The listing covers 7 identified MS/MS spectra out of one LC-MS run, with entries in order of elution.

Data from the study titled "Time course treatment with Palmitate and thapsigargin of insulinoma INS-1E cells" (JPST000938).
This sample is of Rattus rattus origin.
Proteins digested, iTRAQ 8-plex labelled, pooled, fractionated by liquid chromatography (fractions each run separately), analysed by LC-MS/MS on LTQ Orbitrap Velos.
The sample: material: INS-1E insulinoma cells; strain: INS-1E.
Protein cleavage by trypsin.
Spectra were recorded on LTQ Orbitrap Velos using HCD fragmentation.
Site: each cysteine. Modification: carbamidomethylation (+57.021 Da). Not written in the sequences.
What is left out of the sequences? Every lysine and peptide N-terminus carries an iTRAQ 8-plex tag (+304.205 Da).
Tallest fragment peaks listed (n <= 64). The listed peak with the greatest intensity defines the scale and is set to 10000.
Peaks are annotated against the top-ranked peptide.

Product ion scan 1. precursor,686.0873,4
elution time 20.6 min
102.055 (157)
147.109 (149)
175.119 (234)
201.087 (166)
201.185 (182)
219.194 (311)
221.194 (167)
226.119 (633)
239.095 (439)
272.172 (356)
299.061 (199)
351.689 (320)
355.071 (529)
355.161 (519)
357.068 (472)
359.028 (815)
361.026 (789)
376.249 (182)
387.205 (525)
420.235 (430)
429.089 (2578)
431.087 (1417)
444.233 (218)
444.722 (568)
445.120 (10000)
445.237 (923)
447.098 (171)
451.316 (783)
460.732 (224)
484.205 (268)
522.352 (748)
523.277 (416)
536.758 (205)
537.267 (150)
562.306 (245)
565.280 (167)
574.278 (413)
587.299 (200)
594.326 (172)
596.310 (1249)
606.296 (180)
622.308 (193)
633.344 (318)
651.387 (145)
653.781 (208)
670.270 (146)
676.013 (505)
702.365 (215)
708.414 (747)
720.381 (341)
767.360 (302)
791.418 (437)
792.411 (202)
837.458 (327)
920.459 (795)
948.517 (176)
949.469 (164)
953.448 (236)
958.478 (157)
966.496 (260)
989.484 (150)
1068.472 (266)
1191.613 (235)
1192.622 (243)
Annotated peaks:
102.055  imm E
226.119  int GAP
355.161  int PQE
376.249  b1
451.316  y1
484.205  int PQEE
522.352  y2
562.306  b3
587.299  y8-H2O^2+
596.310  y8^2+
633.344  b4
651.387  y3
670.270  int PQEEGE
702.365  b5-H2O
708.414  y4
720.381  b5
791.418  b6
792.411  b6 isotope
837.458  y5
920.459  b7
949.469  y6-NH3
966.496  y6
989.484  b8-H2O
1191.613  y8
1192.622  y8 isotope
Best hit: AGEASAESTGAADGAPQEEGEAK [99%]
Precursor mass error: -1.7 ppm
Cleavages seen: 13 of 22

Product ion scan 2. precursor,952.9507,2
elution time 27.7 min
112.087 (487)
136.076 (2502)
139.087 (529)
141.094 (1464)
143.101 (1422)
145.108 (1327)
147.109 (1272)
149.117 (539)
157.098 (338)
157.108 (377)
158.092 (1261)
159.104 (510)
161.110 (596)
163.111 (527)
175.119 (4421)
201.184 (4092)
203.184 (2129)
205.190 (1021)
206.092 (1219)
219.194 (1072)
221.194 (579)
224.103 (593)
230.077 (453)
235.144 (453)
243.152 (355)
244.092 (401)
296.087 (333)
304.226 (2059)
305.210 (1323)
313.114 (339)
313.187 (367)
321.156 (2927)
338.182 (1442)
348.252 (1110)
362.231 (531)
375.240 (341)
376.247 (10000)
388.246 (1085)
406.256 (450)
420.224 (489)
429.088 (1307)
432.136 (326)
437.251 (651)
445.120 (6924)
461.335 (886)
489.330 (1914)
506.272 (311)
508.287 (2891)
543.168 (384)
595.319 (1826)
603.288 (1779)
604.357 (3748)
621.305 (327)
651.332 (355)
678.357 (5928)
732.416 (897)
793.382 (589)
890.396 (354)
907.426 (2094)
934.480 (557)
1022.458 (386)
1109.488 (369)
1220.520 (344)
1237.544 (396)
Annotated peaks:
112.087  imm R-NH3
136.076  imm Y
157.108  y1-H2O
158.092  y1-NH3
175.119  y1
230.077  int DN
244.092  int DQ
305.210  whole tag
321.156  y2-NH3
338.182  y2
348.252  a1
376.247  b1
420.224  y3-NH3
432.136  int SDND
437.251  y3
461.335  a2
489.330  b2
508.287  y4
595.319  y5
604.357  b3
678.357  y6-CH4SO
732.416  b4
793.382  y7-CH4SO
907.426  y8-CH4SO
934.480  b6
1022.458  y9-CH4SO
1109.488  y10-CH4SO
1237.544  y11-CH4SO
Best hit: ALDQSDNDM(ox)SAVYR [99%]
Precursor mass error: -1.1 ppm
Cleavages seen: 10 of 13

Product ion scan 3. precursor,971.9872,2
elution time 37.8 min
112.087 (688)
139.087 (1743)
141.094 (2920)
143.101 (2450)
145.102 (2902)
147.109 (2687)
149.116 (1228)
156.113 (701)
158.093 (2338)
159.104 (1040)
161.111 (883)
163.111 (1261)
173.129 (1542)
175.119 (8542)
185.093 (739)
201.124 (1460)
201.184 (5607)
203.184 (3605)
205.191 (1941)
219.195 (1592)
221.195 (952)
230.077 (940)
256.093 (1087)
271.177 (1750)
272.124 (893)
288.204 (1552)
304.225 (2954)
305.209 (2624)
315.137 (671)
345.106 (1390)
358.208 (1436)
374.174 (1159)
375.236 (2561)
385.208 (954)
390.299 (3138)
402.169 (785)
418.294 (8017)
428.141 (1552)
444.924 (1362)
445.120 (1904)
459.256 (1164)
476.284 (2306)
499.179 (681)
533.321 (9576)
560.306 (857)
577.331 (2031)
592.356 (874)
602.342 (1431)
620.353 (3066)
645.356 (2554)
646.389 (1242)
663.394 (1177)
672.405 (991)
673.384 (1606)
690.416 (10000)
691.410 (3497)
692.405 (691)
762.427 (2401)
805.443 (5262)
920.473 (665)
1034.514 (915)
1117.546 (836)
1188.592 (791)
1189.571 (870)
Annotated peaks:
112.087  imm R-NH3
158.093  y1-NH3
173.129  int SL-CO
175.119  y1
201.124  int SL
230.077  int ND
271.177  y2-NH3
288.204  y2
305.209  whole tag
345.106  int NDD
358.208  y3-NH3
375.236  y3
390.299  a1
418.294  b1
459.256  y4-NH3
476.284  y4
533.321  b2
560.306  y5-NH3
577.331  y5
592.356  a3
602.342  b3-H2O
620.353  b3
672.405  y6-H2O
673.384  b4-H2O
690.416  y6
691.410  y6 isotope
692.405  y6 2nd isotope
762.427  b5
805.443  y7
920.473  y8
1034.514  y9
1117.546  y10-CH4SO
1188.592  y11-CH4SO
1189.571  b9-CH4SO
Best hit: IDSAAM(ox)NDDITTSLR [99%]
Precursor mass error: -1.1 ppm
Cleavages seen: 13 of 14

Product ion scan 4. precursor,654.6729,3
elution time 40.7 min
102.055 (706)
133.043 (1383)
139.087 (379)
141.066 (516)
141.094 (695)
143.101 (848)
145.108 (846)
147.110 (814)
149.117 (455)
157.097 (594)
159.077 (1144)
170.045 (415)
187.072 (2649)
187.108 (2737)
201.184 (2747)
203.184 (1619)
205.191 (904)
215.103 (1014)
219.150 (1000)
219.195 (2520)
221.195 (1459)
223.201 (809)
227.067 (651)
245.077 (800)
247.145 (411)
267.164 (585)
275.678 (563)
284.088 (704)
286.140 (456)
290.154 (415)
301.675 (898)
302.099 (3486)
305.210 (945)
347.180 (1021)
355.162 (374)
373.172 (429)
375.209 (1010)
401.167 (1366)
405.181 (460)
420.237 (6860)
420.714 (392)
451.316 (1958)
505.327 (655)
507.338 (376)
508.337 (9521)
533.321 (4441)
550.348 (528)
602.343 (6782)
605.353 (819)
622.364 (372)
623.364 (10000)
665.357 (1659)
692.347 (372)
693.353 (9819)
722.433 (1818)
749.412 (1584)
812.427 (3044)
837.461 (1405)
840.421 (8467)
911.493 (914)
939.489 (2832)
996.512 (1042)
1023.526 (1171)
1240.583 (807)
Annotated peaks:
102.055  imm E
133.043  imm C(cam)
157.097  int VG
159.077  int GE-CO
187.072  int GE
187.108  int DV-CO
215.103  int DV
219.150  int FV-CO
227.067  int ED-H2O
245.077  int ED
247.145  int FV
284.088  int GED-H2O
286.140  int VGE
302.099  int GED
305.210  whole tag
401.167  int VGED
420.237  b1
451.316  y1
505.327  a2
508.337  y2
533.321  b2
605.353  y3-H2O
623.364  y3
665.357  a3
693.353  b3
722.433  y4
812.427  a4
837.461  y5
840.421  b4
911.493  a5
939.489  b5
996.512  b6
1023.526  y7
1240.583  b8
Best hit: DLCFVGEDVDGK [99%]
Precursor mass error: -2.9 ppm
Cleavages seen: 11 of 11

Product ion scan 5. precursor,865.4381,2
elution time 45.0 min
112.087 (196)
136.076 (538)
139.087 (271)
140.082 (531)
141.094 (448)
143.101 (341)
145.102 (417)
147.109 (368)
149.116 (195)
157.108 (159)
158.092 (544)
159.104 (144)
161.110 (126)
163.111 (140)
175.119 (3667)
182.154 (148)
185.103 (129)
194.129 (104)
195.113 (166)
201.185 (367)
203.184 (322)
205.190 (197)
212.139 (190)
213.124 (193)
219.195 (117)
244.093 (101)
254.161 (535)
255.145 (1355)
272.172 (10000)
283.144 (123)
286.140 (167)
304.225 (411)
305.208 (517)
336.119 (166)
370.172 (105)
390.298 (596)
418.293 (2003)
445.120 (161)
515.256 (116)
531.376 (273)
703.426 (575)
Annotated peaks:
112.087  imm R-NH3
136.076  imm Y
157.108  y1-H2O
158.092  y1-NH3
175.119  y1
244.093  int DQ
254.161  y2-H2O
255.145  y2-NH3
272.172  y2
286.140  int IGD
305.208  whole tag
336.119  int GDY
370.172  y3-NH3
390.298  a1
418.293  b1
515.256  y4
531.376  b2
703.426  b4
Best hit: IIGDYFSDQDPR [99%]
Precursor mass error: -0.5 ppm
Cleavages seen: 6 of 11

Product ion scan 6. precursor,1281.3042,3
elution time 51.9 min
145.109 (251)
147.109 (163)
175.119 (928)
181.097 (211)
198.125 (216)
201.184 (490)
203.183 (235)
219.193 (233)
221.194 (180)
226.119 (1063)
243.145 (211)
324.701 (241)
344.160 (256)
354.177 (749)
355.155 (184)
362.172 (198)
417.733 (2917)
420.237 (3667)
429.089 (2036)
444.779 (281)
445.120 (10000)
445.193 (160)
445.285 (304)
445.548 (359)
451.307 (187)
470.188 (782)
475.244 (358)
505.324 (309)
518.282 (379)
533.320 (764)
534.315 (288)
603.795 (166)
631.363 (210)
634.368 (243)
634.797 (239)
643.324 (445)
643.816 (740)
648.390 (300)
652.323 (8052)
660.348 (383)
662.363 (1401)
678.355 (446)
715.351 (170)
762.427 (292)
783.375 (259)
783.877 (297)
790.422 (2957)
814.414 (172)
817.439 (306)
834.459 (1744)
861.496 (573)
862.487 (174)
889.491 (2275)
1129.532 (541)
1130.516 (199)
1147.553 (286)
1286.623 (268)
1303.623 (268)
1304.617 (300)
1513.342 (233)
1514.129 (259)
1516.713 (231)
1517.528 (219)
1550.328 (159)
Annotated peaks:
175.119  y1
198.125  int PQ-CO
226.119  int PQ
324.701  y5^2+
344.160  int PTY-H2O
354.177  int PQQ
355.155  int PQE
362.172  int PTY
417.733  y7^2+
420.237  b1
470.188  int DPQE
475.244  y8^2+
505.324  a2
518.282  y4-NH3
533.320  b2
534.315  b2 isotope
603.795  y10^2+
631.363  y5-NH3
634.368  a3
643.324  y11-H2O^2+
643.816  y11-NH3^2+
648.390  y5
652.323  y11^2+
662.363  b3
762.427  a4
783.375  y13^2+
783.877  y13^2+ isotope
790.422  b4
817.439  y7-NH3
834.459  y7
861.496  a5
862.487  a5 isotope
889.491  b5
1286.623  y11-NH3
1303.623  y11
1304.617  y11 isotope
Best hit: DIEQVPQQPTYVQALFDFDPQEDGELGFRR [90%]
Precursor mass error: +0.2 ppm
Cleavages seen: 12 of 29

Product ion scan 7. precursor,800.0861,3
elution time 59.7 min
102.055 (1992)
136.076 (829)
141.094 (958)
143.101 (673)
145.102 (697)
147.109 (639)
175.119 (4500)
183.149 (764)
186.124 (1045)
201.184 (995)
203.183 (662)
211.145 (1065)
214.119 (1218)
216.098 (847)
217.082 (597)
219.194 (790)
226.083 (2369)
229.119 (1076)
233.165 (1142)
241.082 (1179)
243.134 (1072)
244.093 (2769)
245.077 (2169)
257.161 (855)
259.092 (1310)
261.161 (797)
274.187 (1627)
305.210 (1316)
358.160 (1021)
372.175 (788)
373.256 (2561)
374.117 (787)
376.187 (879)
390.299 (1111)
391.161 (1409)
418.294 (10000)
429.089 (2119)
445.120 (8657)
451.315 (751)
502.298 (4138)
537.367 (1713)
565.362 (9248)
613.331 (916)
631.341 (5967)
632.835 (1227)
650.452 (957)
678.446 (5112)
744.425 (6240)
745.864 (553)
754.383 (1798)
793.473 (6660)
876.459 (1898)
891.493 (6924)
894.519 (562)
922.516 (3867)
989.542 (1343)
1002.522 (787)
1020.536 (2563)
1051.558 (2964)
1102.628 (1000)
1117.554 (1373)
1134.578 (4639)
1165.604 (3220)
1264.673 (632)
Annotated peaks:
102.055  imm E
175.119  y1
186.124  int NV-CO
214.119  int NV
216.098  int EN-CO
217.082  int DE-CO
226.083  int EN-H2O
229.119  int ID
233.165  int FI-CO
241.082  int EE-H2O
243.134  int LE
244.093  int EN
245.077  int DE
257.161  y2-NH3
259.092  int EE
261.161  int FI
274.187  y2
305.210  whole tag
358.160  int IDE
372.175  int LEE
373.256  y3
374.117  int DEE
376.187  int FID
390.299  a1
391.161  int NEF
418.294  b1
502.298  y4
537.367  a2
565.362  b2
613.331  y5-H2O
631.341  y5
650.452  a3
678.446  b3
744.425  y6
793.473  b4
891.493  y7
894.519  a5
922.516  b5
1002.522  y8-H2O
1020.536  y8
1051.558  b6
1117.554  y9-NH3
1134.578  y9
1165.604  b7
1264.673  b8
Best hit: LFIDEENVNEFLEEVVR [99%]
Precursor mass error: -0.2 ppm
Cleavages seen: 16 of 16